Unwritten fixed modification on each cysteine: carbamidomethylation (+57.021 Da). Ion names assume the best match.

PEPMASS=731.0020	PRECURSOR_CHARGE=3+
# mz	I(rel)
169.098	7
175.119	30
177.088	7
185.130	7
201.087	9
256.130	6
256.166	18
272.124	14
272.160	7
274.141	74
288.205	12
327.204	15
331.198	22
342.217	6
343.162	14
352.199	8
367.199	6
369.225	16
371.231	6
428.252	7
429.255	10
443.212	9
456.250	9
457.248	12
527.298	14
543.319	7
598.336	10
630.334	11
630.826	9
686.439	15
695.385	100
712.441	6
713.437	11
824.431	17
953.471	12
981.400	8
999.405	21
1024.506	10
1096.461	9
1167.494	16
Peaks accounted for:
ion	m/z
y1	175.12
y3	369.23
y5	527.30
y6	598.34
y7	695.39
y8	824.43
y9	953.47
y10	1024.51
b3	274.14
b10	999.41
b11	1096.46
b12	1167.49
y3-NH3	352.20
b3-H2O	256.13
b10-H2O	981.40
internal PA	169.10
internal AE	201.09
internal AAE	272.12
Sequence: TATGHDEETGPAAEEPASAPPR
Estimated probability: 99%
Modifications: none
Precursor error: +0.8 ppm
Bonds covered: 11 of 21
Species: Streptomyces rimosus

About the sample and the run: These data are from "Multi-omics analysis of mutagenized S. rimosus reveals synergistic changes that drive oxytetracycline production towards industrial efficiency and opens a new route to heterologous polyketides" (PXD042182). The biological material was derived from Streptomyces rimosus subsp. rimosus. Conditions of this sample: material: cells. Peptides were produced with trypsin as the protease. MS instrument: Q Exactive HF. Peaks come from MaxQuant's processed lists, in which most multiply charged fragments are given as 1+.